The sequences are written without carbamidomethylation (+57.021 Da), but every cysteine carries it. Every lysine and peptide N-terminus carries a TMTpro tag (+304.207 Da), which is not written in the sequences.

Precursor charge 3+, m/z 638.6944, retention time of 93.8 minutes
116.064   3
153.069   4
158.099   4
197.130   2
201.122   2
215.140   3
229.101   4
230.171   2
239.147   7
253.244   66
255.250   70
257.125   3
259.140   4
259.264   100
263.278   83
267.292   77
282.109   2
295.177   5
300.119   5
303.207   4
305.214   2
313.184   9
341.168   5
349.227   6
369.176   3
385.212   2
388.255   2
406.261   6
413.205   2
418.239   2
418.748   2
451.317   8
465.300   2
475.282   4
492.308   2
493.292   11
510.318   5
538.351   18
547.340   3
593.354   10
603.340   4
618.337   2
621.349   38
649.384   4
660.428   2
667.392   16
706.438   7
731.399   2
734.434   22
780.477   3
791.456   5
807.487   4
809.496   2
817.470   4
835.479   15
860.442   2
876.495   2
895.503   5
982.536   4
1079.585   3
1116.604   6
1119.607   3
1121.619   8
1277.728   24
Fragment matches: 451.317 is y1 | 538.351 is y2 | 667.392 is y3 | 780.477 is y4 | 895.503 is y5 | 982.536 is y6 | 1079.585 is y7 | 406.261 is b1 | 493.292 is b2 | 621.349 is b3 | 734.434 is b4 | 835.479 is b5 | 649.384 is y3-H2O | 475.282 is b2-H2O | 603.340 is b3-H2O | 817.470 is b5-H2O | 465.300 is a2 | 593.354 is a3 | 706.438 is a4 | 807.487 is a5 | 282.109 is int(PSD-H2O) | 300.119 is int(PSD) | 413.205 is int(PSDL) | 305.214 is tag ion
Proposed sequence: TSQLTPSDLESK, 99%
Chemical formula: C70[13C]14H142N16[15N]4O29 | Calculated monoisotopic mass: 1913.0603 Da | Error: +0.6 ppm | Bond coverage: 11 of 11 | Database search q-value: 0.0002 | Protein match: Leucine-rich PPR motif-containing protein, mitochondrial (Lrpprc, G3GV47) | Organism: Cricetulus griseus | Observed mass: 1913.061 Da | Residues whose order the peaks leave open: none

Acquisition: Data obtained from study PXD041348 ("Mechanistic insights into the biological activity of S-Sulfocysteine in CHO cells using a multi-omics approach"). The sample was prepared from Cricetulus griseus. Recorded for this sample: run type: fraction series; strain: CHO-K1 GS; material: cells; extract: tryptic peptides, high pH reversed-phase fraction; fraction: fraction 2. Proteins were subjected to digestion with trypsin. MS used: timsTOF Pro.